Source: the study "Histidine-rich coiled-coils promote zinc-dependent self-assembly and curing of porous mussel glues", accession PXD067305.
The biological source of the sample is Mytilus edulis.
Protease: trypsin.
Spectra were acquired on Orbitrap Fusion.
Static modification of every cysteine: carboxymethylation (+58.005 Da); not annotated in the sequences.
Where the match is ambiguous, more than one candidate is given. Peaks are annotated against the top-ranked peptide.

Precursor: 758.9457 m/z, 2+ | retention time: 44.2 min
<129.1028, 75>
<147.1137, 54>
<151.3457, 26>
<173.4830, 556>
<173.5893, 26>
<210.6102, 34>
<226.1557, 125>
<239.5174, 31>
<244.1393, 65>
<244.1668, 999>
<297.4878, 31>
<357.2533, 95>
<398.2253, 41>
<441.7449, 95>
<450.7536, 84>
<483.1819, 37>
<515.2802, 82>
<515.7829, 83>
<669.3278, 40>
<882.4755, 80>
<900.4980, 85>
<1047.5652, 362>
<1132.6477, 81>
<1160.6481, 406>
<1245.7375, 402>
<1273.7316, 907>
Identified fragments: 129.1028 (y1-H2O), 147.1137 (y1), 226.1557 (y2-H2O), 244.1668 (y2), 357.2533 (y3), 398.2253 (b8-H2O++), 441.7449 (b9-H2O++), 450.7536 (b9++), 515.2802 (b10-H2O++), 515.7829 (b10-H2O++ isotope), 882.4755 (b9-H2O), 900.4980 (b9), 1047.5652 (b10), 1132.6477 (a11), 1160.6481 (b11), 1245.7375 (a12), 1273.7316 (b12)
Likeliest peptide: RVINTATGSFLLPK (high, 90%)
PTMs: none; Formula: C69H117N19O19; Protein match: Uncharacterized protein (MEDL_7520, A0A8S3QCA1); Measured neutral mass: 1515.877 Da; Residues whose order the peaks leave open: R1-S9